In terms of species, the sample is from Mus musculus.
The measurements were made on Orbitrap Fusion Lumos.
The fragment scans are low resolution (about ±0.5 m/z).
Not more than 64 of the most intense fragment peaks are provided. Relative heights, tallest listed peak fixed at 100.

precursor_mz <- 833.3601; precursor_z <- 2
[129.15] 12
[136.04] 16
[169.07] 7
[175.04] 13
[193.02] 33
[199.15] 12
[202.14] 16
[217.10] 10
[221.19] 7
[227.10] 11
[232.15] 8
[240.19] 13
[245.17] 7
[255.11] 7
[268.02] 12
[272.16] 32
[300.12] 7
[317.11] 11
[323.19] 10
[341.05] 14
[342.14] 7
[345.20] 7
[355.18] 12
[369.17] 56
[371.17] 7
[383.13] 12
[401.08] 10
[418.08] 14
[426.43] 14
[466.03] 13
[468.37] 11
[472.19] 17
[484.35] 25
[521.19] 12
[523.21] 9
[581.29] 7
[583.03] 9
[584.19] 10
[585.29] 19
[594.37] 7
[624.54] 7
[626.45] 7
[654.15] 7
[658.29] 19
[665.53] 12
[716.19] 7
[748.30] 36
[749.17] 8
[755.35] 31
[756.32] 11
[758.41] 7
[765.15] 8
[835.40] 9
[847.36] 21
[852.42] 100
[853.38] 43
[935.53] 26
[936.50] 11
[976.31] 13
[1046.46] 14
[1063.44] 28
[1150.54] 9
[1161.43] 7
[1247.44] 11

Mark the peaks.
y1: 175.04
b2: 202.14
y2-NH3: 255.11
y2: 272.16
b3-NH3: 300.12
b3: 317.11
y7-H2O++: 369.17
y3: 371.17
b4-NH3: 401.08
b4: 418.08
y9-H3PO4++: 468.37
y4: 472.19
y10++: 581.29
y5-NH3: 584.19
y12-H3PO4++: 626.45
y6: 658.29
b7-H3PO4: 716.19
y7: 755.35
y7 iso1: 756.32
y8-NH3: 835.40
y8: 852.42
y8 iso1: 853.38
y9-H3PO4: 935.53
y9-H3PO4 iso1: 936.50
y10-H3PO4: 1063.44
y11-H3PO4: 1150.54
y10: 1161.43

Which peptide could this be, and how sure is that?
* SNDTSQT[+79.9663]PPGETVPR (98%)